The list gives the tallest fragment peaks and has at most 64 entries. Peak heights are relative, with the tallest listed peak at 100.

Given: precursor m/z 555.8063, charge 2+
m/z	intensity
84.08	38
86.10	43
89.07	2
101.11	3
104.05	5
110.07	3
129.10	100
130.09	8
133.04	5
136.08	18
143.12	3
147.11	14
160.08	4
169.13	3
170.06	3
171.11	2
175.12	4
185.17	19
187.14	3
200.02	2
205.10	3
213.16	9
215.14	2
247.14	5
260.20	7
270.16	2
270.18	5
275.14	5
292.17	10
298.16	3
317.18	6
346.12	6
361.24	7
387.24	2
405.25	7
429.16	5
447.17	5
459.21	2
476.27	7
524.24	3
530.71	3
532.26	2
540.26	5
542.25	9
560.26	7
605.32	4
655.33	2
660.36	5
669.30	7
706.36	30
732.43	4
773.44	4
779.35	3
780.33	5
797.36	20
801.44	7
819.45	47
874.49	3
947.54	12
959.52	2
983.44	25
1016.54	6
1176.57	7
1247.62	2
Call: YKITEDTIK (confidence 0.99)
Monoisotopic mass: 1109.5968 Da | Error: +1.1 ppm | Bond coverage: 8 of 8 | From protein: Glutathione hydrolase proenzyme (ggt, A0A0B7GPJ9) | Protein positions: 541-549
Identified fragments: y1-H2O at 129.10, y7 at 819.45, L/I immonium at 86.10, K-NH3 immonium at 84.08, y6 at 706.36, Y immonium at 136.08, y1 at 147.11, y8 at 947.54, b2 at 292.17, y1-NH3 at 130.09, y3 at 361.24, b3 at 405.25, y4 at 476.27, y7-H2O at 801.44, y2 at 260.20, internal TED at 346.12, internal TEDT at 447.17, b2-NH3 at 275.14, y5 at 605.32, K immonium at 101.11, b3-H2O at 387.24, internal ITED at 459.21
Likely also present: KWQEAYMR/2 at m/z 556.27, with y1 at 175.12, y4 at 540.26, y5 at 669.30, y6 at 797.36, y7 at 983.44

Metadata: Experimental condition: organism: Treponema phagedenis; material: cell pellet. For digestion, trypsin was used. Instrument: Q Exactive.